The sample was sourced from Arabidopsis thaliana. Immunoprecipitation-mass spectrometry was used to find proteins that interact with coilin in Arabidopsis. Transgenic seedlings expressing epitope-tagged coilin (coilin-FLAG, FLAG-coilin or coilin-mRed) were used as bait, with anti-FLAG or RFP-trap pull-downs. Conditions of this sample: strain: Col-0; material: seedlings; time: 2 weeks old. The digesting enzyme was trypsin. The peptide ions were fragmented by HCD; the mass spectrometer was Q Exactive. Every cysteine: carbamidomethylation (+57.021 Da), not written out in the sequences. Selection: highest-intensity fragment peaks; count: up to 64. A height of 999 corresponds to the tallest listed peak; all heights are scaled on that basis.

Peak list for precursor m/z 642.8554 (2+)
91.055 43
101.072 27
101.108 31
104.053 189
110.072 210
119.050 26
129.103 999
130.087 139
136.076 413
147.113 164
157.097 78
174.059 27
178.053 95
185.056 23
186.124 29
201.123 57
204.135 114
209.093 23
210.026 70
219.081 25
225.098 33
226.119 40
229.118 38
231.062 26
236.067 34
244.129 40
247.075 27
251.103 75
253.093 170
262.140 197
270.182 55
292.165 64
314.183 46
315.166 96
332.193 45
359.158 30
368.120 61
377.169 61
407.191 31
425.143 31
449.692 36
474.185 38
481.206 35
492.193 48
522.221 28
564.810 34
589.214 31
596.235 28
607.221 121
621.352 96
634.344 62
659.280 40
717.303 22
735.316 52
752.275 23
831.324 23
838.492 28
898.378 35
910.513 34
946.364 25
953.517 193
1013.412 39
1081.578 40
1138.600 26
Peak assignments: 129.103: a1, 953.517: b8, 147.113: y1, 130.087: y1-NH3, 204.135: y2, 315.166: y3-NH3, 157.097: b1, 634.344: p-NH3++, 270.182: b2, 314.183: y3-H2O, 332.193: y3, 1081.578: b9, 564.810: y10++, 101.108: imm K, 186.124: y2-H2O, 838.492: b7, 101.072: imm Q, 1138.600: b10
Candidates, best first:
* [+43.0058]-LLLRGQNDQGK (confidence 90%)
Modifications: carbamylation on the N-terminus; Cleavages seen: 6 of 10; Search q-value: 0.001; Observed mass: 1283.696 Da; Order not fixed by the main ion series: L3-N7